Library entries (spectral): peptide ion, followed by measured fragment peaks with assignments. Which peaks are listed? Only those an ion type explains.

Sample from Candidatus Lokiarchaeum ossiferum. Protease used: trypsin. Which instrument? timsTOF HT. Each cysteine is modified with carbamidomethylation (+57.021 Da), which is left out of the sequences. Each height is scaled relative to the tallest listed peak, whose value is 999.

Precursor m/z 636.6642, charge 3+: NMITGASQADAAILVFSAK
mz = 246.087 | rel_int = 286 | assignment = b2,
mz = 359.174 | rel_int = 599 | assignment = b3,
mz = 402.162 | rel_int = 100 | assignment = int SQAD,
mz = 452.247 | rel_int = 117 | assignment = y4,
mz = 460.224 | rel_int = 121 | assignment = b4,
mz = 499.233 | rel_int = 78 | assignment = b5-H2O,
mz = 551.318 | rel_int = 677 | assignment = y5,
mz = 571.252 | rel_int = 97 | assignment = b6-NH3,
mz = 588.280 | rel_int = 265 | assignment = b6,
mz = 608.344 | rel_int = 180 | assignment = y12-H2O++,
mz = 658.275 | rel_int = 106 | assignment = b7-NH3,
mz = 664.399 | rel_int = 999 | assignment = y6,
mz = 777.493 | rel_int = 568 | assignment = y7,
mz = 848.524 | rel_int = 616 | assignment = y8,
mz = 919.555 | rel_int = 374 | assignment = y9,
mz = 989.423 | rel_int = 142 | assignment = b10,
mz = 1034.597 | rel_int = 164 | assignment = y10,
mz = 1105.614 | rel_int = 268 | assignment = y11
Chance of being right: 99%